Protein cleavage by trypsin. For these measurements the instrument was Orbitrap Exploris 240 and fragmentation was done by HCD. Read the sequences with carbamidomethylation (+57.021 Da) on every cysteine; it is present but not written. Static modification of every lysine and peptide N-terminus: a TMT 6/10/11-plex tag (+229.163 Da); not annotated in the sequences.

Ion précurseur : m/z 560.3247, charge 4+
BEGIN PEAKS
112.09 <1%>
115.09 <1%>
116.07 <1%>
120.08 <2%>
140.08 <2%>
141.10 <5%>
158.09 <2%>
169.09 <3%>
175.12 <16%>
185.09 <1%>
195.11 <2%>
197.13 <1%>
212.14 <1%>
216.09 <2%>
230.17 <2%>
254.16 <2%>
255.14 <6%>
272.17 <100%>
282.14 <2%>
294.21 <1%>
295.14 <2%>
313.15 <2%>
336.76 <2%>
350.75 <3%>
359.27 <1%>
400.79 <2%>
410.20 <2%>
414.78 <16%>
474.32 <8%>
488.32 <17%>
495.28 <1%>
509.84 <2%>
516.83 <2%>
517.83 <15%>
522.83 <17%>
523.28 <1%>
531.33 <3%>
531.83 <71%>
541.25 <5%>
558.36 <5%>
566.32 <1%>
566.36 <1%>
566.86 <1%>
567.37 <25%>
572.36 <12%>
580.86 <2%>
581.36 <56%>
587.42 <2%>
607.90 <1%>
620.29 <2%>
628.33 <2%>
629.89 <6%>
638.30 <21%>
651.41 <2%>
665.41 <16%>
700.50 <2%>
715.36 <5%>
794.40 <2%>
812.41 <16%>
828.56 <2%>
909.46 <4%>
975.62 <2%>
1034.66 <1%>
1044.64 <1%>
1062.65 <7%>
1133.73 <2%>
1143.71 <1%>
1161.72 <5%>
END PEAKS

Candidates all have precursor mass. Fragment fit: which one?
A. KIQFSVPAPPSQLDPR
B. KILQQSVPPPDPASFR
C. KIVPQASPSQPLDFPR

Candidate A.

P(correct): 0.99
Marked peaks: 112.09 = imm R-NH3, 120.08 = imm F, 141.10 = int PA-CO, 158.09 = y1-NH3, 169.09 = int PA, 175.12 = y1, 185.09 = int PS, 195.11 = int PP, 197.13 = int VP, 216.09 = int SQ, 230.17 = tag ion, 254.16 = y2-H2O, 255.14 = y2-NH3, 272.17 = y2, 282.14 = int PPS, 294.21 = b1++, 295.14 = int PSQ-H2O, 313.15 = int PSQ, 350.75 = b2++, 410.20 = int PPSQ, 414.78 = b3++, 488.32 = b4++, 522.83 = b5-H2O++, 523.28 = int PPSQL, 531.83 = b5++, 541.25 = int PSQLD, 572.36 = b6-H2O++, 581.36 = b6++, 587.42 = b1, 628.33 = y5, 629.89 = b7++, 638.30 = int PPSQLD, 665.41 = b8++, 700.50 = b2, 715.36 = y6, 794.40 = y7-H2O, 812.41 = y7, 828.56 = b3, 909.46 = y8, 975.62 = b4, 1034.66 = a5, 1044.64 = b5-H2O, 1062.65 = b5, 1133.73 = a6, 1143.71 = b6-H2O, 1161.72 = b6